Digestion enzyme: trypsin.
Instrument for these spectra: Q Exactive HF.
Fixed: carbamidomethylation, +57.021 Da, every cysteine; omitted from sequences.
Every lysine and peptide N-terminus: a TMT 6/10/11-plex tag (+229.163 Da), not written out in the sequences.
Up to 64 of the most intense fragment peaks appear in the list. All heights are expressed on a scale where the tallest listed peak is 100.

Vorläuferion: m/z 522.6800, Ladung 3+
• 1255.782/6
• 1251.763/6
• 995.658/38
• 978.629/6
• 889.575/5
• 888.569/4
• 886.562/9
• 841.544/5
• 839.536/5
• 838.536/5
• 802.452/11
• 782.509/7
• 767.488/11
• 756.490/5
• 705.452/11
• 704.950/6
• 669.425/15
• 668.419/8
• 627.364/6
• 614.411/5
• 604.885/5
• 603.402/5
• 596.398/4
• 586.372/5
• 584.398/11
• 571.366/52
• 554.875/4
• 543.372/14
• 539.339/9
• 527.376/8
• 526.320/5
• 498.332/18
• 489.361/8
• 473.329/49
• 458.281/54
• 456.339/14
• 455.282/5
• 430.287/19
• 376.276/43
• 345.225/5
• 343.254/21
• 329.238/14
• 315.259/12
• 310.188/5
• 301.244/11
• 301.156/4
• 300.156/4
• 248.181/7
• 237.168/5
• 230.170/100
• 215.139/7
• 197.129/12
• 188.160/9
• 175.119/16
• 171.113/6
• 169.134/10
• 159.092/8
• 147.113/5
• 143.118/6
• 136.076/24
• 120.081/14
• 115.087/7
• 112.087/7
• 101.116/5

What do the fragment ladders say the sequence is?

Precursor at m/z 522.6800 and 3+, hence neutral mass 1565.018 Da.

y series, read from the C-terminus, starting from water plus a proton (19.018):
y1 376.276: +357.258 = K(+229.16)
y2 473.329: +97.053 = P
y(n) 995.658: +522.329 = a gap, left open
How far from the last y ion to MH+? 570.37 = a gap, left open

The b ions, taken from the N-terminus, build up from a proton (1.007):
b1 329.238: +328.231 = V with the terminal +229.16
b2 458.281: +129.043 = E
b3 571.366: +113.085 = L/I
b4 668.419: +97.053 = P
b5 767.488: +99.069 = V

Joining the ladders at b 767.488 and y 473.329: 326.22 = a gap, left open

Reading, N- to C-terminus: VELPV[326.22 Da]PK (unresolved stretches are given as masses). Leu and Ile weigh the same, so both are written L.

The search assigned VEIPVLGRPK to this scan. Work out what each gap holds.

326.22: LGR, 326.207 by calculation
Total: 1565.007 Da calculated, 1565.018 Da from the precursor.

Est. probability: 99%
Peak identities: 376.28 y1 | 473.33 y2 | 237.17 y2(2+) | 995.66 y7 | 498.33 y7(2+) | 554.88 y8(2+) | 329.24 b1 | 458.28 b2 | 571.37 b3 | 668.42 b4 | 767.49 b5 | 669.43 y4-17 | 782.51 y5-17 | 978.63 y7-17 | 301.24 a1 | 430.29 a2 | 543.37 a3 | 143.12 internal LG-28 | 169.13 internal PV-28 | 171.11 internal LG | 197.13 internal PV | 112.09 imm. R-17 | 230.17 whole tag